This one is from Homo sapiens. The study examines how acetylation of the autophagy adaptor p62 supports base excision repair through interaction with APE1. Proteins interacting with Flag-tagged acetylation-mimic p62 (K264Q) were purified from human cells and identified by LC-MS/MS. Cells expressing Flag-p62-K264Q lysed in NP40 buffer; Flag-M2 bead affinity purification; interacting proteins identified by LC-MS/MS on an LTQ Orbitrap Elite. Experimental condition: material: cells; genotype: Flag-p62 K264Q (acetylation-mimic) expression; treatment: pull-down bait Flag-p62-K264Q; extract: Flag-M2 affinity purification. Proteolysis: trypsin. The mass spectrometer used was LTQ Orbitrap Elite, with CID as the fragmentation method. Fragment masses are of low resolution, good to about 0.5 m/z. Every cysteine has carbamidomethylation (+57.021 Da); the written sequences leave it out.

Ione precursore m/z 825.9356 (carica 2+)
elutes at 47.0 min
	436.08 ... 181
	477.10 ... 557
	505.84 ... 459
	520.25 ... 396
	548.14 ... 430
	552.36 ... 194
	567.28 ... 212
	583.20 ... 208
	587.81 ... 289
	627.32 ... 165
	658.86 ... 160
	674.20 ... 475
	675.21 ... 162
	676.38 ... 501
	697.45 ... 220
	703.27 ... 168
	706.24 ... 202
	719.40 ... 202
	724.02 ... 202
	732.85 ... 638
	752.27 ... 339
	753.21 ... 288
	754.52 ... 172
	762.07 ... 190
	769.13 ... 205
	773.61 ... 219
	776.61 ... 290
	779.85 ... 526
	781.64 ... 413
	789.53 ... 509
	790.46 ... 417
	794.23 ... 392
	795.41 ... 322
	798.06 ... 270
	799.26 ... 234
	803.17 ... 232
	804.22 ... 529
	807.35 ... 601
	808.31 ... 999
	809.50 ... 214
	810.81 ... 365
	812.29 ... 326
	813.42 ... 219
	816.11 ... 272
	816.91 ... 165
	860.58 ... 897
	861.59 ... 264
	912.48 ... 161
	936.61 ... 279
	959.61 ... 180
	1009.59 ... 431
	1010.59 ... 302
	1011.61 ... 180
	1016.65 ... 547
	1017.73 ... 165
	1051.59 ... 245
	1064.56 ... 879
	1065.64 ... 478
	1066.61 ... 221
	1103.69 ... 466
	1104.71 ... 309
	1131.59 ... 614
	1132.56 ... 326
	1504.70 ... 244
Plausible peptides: {"(+27.99)-FWDASGVALRPLYK": "likely"}
Measured neutral mass: 1649.857 Da
Fragment assignments: y7 (860.58); b10 (1131.59); b3 (477.10); y9 (1016.65); y6 (789.53); y5 (676.38); b6-H2O (674.20); y10 (1103.69); b4 (548.14); y4 (520.25); b10 isotope (1132.56); y10 isotope (1104.71); y11 2+ (587.81); y7 isotope (861.59); b13 (1504.70); y10 2+ (552.36); y8 (959.61); y9 isotope (1017.73); b6-H2O isotope (675.21)